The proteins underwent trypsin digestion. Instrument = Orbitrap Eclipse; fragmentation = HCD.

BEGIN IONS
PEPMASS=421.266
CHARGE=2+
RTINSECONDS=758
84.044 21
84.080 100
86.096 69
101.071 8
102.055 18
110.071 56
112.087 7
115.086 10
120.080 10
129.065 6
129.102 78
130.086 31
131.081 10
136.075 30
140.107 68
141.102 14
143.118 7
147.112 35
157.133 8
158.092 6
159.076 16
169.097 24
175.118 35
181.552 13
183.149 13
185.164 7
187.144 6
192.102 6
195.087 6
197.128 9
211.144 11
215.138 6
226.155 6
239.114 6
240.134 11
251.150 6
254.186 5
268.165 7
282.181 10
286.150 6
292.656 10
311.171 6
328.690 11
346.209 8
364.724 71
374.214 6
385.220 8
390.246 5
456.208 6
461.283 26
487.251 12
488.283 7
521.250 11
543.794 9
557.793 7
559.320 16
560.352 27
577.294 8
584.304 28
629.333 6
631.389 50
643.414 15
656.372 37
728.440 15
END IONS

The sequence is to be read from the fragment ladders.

The uncharged mass of the precursor at m/z 421.266 (2+) is 840.517 Da.

The y ladder begins at 19.018 (water plus a proton) and is read from the C-terminus:
y1 175.118: +156.100 = R
y3 390.246: +215.128 = a gap consistent with K + S
y4 461.283: +71.037 = A
y5 560.352: +99.069 = V
y6 631.389: +71.037 = A
y7 728.440: +97.051 = P
From the final y ion to the full peptide (MH+): 113.08 = L/I

b fragments, read from the N-terminus, starting with one proton (1.007):
b2 211.144: +210.137 = a gap consistent with L/I + P
b3 282.181: +71.037 = A

From these steps alone: LPAVA<gap 215.128>R. Any L could be I.

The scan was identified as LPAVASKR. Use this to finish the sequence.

SK accounts for the 215.128 gap (calc. 215.127).
The whole peptide comes to 840.518 Da, against 840.517 measured.

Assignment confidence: confident, 99%
Explained peaks: 84.080 [immonium K-NH3]; 86.096 [immonium L/I]; 112.087 [immonium R-NH3]; 158.092 [y1-NH3]; 175.118 [y1]; 183.149 [a2]; 211.144 [b2]; 254.186 [a3]; 268.165 [int. PAV]; 282.181 [b3]; 364.724 [y7++]; 390.246 [y3]; 461.283 [y4]; 560.352 [y5]; 631.389 [y6]; 728.440 [y7]